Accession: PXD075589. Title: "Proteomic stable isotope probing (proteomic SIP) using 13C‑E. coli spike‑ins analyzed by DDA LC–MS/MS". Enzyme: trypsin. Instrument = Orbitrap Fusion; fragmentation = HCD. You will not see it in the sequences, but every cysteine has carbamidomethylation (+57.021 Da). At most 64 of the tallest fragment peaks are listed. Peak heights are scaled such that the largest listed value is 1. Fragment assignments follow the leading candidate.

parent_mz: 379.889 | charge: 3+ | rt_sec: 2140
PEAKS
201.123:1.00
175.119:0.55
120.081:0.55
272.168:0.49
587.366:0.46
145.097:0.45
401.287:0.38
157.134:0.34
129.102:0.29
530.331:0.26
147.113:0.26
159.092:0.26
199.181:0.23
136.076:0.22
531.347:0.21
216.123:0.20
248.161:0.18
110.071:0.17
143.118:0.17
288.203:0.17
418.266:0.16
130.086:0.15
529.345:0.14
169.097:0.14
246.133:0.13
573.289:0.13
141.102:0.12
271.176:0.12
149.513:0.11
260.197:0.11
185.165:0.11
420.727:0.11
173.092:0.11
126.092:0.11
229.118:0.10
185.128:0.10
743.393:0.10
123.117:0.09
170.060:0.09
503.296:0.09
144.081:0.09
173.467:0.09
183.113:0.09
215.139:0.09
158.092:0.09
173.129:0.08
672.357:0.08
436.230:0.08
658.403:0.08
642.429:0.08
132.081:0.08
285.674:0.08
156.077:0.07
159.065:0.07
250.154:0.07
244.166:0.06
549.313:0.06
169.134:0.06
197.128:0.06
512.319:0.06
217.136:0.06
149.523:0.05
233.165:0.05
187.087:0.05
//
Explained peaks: y1 at 175.119 | imm(F) at 120.081 | a2 at 157.134 | imm(H) at 110.071 | y4 at 573.289 | y7^2+ at 420.727 | b2 at 185.128 | y6 at 743.393 | y1-17 at 158.092 | y5 at 672.357 | y3 at 436.230
Possible peptides: {"AILPAVHFNR": "probable, 95%"}
PTMs: none
Share of listed intensity explained: 21%
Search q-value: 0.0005